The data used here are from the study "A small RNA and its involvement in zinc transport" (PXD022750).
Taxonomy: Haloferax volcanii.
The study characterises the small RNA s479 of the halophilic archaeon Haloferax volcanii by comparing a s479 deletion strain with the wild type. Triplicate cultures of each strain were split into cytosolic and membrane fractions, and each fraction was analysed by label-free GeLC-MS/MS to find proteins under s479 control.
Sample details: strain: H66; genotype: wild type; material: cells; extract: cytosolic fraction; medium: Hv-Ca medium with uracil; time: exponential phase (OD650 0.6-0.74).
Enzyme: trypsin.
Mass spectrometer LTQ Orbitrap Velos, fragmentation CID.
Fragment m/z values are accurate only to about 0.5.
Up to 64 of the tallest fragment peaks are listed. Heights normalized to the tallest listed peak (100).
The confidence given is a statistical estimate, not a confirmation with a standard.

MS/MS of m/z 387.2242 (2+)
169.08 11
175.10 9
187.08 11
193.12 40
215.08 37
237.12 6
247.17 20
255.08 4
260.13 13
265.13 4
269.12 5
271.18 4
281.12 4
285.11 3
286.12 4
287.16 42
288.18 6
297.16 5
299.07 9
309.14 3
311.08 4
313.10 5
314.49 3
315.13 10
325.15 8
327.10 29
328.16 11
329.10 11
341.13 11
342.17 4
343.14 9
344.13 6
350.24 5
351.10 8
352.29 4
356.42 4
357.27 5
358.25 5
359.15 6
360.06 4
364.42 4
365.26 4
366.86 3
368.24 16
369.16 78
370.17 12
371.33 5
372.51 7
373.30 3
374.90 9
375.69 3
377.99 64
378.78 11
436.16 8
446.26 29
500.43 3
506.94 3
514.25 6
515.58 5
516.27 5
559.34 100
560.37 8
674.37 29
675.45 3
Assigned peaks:
- 260.13: y2
- 446.26: y4
- 559.34: y5
- 674.37: y6
- 215.08: b2
- 328.16: b3
- 514.25: b5
- 187.08: a2
- 377.99: prec-H2O²⁺
- 560.37: y5 isotope
- 675.45: y6 isotope
Best hit: VDLGELK (prob. 95%)
Mods: none; Calculated mass: 772.4331 Da; Mass error: +1.0 ppm; Explained intensity: 38%; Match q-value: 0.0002